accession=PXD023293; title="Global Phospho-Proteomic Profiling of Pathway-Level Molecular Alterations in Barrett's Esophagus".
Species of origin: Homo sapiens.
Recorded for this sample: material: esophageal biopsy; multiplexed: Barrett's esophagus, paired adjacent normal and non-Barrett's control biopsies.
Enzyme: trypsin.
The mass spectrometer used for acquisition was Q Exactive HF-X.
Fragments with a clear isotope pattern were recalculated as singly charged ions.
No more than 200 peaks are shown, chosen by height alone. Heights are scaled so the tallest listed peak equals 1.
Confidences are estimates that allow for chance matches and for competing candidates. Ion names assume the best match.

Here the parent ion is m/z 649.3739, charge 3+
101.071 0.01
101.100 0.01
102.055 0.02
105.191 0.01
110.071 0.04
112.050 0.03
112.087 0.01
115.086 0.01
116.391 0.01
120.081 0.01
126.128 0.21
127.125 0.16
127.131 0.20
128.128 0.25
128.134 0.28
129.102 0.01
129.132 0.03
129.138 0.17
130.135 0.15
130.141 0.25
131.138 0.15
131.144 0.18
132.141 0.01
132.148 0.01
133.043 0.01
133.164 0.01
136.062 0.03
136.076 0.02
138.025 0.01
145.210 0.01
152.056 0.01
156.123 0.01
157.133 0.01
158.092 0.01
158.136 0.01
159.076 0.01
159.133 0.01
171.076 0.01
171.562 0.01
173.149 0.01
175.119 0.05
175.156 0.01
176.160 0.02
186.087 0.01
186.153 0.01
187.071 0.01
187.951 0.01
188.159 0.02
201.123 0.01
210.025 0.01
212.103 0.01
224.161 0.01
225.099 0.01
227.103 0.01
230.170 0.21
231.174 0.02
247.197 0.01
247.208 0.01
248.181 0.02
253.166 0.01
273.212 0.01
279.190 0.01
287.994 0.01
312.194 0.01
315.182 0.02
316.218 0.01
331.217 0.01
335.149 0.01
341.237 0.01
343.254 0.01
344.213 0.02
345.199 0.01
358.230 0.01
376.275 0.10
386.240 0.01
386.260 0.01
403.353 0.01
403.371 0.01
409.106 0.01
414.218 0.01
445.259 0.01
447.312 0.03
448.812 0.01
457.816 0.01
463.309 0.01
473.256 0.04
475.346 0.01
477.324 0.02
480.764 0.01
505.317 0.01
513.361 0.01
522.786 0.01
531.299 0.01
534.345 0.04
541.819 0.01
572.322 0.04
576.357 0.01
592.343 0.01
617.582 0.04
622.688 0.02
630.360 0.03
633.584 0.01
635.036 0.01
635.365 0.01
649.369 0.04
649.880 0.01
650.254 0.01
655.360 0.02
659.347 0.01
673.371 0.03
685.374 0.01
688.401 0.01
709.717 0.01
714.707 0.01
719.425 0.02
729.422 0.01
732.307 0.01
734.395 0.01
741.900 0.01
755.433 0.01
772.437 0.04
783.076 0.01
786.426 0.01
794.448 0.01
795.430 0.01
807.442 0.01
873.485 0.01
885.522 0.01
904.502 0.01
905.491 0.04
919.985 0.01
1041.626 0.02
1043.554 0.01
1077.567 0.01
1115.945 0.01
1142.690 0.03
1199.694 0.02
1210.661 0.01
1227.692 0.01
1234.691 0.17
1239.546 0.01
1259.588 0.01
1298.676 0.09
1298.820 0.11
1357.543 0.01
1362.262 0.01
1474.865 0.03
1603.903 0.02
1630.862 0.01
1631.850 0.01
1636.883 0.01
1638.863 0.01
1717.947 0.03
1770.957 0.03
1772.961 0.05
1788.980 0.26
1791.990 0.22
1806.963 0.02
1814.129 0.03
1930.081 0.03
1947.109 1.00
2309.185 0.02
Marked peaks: 102.055 imm(E); 112.087 imm(R-NH3); 126.128 reporter; 127.125 reporter; 127.131 reporter; 128.128 reporter; 128.134 reporter; 129.132 reporter; 129.138 reporter; 130.135 reporter; 130.141 reporter; 131.138 reporter; 131.144 reporter; 132.141 reporter isotope; 132.148 reporter isotope; 224.161 y(2)++; 230.170 intact tag; 231.174 intact tag isotope; 316.218 a(1); 344.213 b(1); 376.275 y(1); 445.259 a(2); 447.312 y(2); 473.256 b(2); 522.786 y(8)-NH3++; 531.299 y(8)++; 534.345 y(3); 572.322 b(3); 655.360 b(4)-H2O; 673.371 b(4); 719.425 y(5); 772.437 b(5); 885.522 b(6); 905.491 y(7); 1041.626 b(7); 1199.694 a(9); 1210.661 b(9)-NH3; 1227.692 b(9)
Interpretation: [TMT6plex]-NEVTVLRGENASAK[TMT6plex] [90%]
Formula: C77[13C]8H146N22[15N]2O27; Precursor error: +0.0 ppm; Cleavages seen: 11 of 13; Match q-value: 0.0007; Protein's organism: Homo sapiens; Observed mass: 1945.100 Da